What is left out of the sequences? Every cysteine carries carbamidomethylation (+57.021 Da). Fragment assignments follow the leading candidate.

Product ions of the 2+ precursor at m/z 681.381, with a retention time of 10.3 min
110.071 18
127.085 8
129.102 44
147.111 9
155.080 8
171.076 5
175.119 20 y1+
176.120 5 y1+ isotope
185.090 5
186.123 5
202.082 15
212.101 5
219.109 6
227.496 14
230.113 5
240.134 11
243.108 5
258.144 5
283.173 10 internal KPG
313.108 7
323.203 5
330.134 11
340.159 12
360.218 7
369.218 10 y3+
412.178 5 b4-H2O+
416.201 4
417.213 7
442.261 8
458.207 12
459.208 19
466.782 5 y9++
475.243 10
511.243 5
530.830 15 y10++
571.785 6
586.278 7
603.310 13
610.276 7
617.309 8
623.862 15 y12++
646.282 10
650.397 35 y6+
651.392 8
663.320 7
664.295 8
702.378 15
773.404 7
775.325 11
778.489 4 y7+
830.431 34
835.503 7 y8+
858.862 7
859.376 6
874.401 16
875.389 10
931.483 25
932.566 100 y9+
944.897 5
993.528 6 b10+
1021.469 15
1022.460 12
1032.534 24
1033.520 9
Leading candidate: DGEKPGKPLAPPR (confidence 99%)
Chemical formula: C60H100N18O18
Theoretical neutral mass: 1360.7463 Da
Explained intensity: 30%
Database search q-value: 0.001
Order not shown by the fragments: G2-E3, P8-A10

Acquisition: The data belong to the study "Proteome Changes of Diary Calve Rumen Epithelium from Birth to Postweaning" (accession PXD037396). Taxonomy: Bos taurus. Experimental condition: strain: Holstein; material: rumen epithelium. The proteins had been digested by trypsin. Spectra from Q Exactive HF, fragmentation method HCD.